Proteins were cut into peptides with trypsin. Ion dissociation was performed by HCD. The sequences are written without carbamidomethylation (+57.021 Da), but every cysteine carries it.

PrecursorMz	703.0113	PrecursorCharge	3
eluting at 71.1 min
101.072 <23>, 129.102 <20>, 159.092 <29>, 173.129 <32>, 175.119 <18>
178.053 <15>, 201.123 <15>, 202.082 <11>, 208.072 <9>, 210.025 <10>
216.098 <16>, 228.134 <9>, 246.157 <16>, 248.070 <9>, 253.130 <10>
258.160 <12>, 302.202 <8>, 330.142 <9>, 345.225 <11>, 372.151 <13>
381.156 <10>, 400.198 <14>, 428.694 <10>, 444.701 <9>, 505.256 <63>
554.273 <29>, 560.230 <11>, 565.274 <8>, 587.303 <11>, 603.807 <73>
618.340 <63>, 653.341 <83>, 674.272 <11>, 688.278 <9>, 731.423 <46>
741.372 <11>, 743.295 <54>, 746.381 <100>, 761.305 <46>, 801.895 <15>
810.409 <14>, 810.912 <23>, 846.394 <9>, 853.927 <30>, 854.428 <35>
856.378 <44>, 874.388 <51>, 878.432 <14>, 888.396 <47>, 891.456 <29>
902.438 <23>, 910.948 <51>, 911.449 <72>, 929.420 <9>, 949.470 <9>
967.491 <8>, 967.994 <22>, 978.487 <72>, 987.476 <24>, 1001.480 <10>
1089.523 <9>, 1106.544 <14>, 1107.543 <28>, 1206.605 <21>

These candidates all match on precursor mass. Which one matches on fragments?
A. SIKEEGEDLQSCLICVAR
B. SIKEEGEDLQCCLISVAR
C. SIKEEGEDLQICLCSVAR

A, peptide SIKEEGEDLQSCLICVAR. b and y ions matched: 17 for A, 11 for B and 11 for C.

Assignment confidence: confident
Interpreted peaks:
mz,ion
978.487,y8
505.256,y4
618.340,y5
888.396,b8
731.423,y6
173.129,a2
891.456,y7
101.072,imm(Q)
175.119,y1
246.157,y2
801.895,b14²⁺
201.123,b2
1106.544,y9
345.225,y3
587.303,b5
253.130,y4²⁺
1001.480,b9
444.701,b8²⁺
1089.523,y9-NH3
565.274,b10²⁺